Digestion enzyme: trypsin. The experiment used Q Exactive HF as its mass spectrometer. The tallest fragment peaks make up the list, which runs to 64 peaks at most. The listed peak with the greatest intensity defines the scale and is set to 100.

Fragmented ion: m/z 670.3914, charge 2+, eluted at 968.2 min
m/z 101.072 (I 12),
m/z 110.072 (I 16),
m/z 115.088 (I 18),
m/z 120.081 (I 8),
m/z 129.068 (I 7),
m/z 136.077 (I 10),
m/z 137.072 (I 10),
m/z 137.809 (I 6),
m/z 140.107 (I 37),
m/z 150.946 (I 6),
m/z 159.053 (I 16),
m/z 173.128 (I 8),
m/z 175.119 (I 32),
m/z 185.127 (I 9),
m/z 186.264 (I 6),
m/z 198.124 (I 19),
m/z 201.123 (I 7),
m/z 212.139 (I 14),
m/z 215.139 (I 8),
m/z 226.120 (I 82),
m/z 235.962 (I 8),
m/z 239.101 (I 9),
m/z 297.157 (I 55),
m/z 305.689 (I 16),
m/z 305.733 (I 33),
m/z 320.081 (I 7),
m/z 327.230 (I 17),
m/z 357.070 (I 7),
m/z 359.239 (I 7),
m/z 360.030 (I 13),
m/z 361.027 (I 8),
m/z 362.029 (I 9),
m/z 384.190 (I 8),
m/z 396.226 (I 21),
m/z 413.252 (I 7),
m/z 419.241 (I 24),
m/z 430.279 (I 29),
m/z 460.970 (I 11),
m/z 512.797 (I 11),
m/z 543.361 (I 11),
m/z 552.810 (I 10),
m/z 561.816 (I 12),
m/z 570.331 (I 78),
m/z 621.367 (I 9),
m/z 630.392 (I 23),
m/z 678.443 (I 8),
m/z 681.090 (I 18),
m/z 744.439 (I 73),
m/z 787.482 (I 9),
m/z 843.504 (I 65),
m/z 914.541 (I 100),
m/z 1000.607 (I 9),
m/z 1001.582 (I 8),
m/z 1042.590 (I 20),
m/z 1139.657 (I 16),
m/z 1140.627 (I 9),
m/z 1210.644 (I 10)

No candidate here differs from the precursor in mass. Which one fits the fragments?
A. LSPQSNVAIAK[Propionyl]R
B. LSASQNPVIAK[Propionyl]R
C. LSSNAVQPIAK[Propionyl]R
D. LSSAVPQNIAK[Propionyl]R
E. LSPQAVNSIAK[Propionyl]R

E, peptide LSPQAVNSIAK[Propionyl]R. Matches (b and y ions) = 9 for A, 7 for B, 7 for C, 7 for D and 12 for E.

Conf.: 0.90
Ion assignments:
914.541	y8
226.120	internal-PQ
570.331	y10^2
744.439	y6
843.504	y7
297.157	internal-PQA
175.119	y1
430.279	y3
630.392	y5
396.226	internal-PQAV
1042.590	y9
198.124	internal-PQ-CO
1139.657	y10
561.816	y10-NH3^2
101.072	Q immonium
543.361	y4
512.797	y9-H2O^2
185.127	internal-IA
173.128	a2
384.190	internal-SPQA
201.123	b2
359.239	y2
413.252	y3-NH3